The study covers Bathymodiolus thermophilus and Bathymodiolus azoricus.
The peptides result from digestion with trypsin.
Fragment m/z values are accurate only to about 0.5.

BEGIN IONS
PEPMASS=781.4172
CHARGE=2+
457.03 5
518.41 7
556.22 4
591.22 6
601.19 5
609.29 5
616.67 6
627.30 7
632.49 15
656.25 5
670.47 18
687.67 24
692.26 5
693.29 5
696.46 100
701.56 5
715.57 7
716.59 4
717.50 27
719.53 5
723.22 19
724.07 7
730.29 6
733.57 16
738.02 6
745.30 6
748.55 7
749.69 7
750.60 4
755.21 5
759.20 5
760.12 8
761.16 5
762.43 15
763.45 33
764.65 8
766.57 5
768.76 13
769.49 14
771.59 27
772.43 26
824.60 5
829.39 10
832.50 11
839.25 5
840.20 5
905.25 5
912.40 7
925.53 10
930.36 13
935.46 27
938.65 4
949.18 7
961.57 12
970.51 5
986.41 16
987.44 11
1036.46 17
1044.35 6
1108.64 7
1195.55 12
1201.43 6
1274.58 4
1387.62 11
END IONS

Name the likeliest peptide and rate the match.
GIPVSFEVTNTEIR, probability 0.99

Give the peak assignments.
{"y_4": 518.41, "b_6": 601.19, "y_5": 632.49, "y_12²⁺": 696.46, "b_7": 730.29, "y_6": 733.57, "b_8": 829.39, "y_7": 832.50, "b_9-H2O": 912.40, "b_9": 930.36, "y_8": 961.57, "b_10": 1044.35, "y_9": 1108.64, "y_10": 1195.55, "b_12": 1274.58, "b_13": 1387.62}